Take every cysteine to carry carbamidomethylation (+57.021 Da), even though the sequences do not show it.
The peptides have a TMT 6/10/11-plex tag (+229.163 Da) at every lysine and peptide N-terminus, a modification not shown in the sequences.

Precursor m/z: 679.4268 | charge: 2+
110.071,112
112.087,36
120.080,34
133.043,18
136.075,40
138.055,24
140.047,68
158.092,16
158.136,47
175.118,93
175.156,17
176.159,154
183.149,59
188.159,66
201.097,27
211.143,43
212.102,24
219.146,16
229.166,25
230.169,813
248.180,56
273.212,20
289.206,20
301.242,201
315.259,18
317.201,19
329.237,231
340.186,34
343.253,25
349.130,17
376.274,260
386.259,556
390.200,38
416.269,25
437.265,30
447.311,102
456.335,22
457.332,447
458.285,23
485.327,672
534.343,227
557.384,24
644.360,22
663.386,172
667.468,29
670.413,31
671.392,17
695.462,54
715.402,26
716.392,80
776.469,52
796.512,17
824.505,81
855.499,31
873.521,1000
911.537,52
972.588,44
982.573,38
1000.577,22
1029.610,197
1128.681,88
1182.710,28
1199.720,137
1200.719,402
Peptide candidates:
1. VGVPIESAK, probability 99%
PTMs: only the fixed ones | Elemental formula: C56[13C]8H110N12[15N]2O17 | Theoretical neutral mass: 1356.8382 Da | Precursor error: +0.6 ppm | Matched intensity: 73% | Backbone bonds with an ion: 8 of 8 | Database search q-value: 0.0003 | Protein match: Glucosamine 6-phosphate N-acetyltransferase (NEMVEDRAFT_v1g242429, A7S2M4) | Residues: 144-152 | Species: Nematostella vectensis | Neutral mass: 1356.839 Da | Stretches of unproven order: none
Fragment matches: 873.521: y6, 230.169: whole tag, 485.327: b3, 386.259: b2, 457.332: a3, 376.274: y1, 329.237: b1, 534.343: y3, 301.242: a1, 1029.610: y8, 663.386: y4, 447.311: y2, 824.505: b6, 183.149: int PI-CO, 695.462: b5, 776.469: y5, 911.537: b7, 972.588: y7, 211.143: int PI, 982.573: b8, 340.186: int PIE, 670.413: parent-H2O 2+, 437.265: y6 2+, 667.468: a5, 796.512: a6

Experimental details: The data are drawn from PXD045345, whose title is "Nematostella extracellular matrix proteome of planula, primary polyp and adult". In terms of species, the sample is from Nematostella vectensis. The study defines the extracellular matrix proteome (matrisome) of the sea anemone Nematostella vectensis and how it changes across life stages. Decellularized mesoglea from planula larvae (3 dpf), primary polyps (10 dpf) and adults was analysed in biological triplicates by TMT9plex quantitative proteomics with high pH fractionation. Sample conditions: material: decellularized mesoglea (extracellular matrix). Protease used: trypsin. The data come from Q Exactive.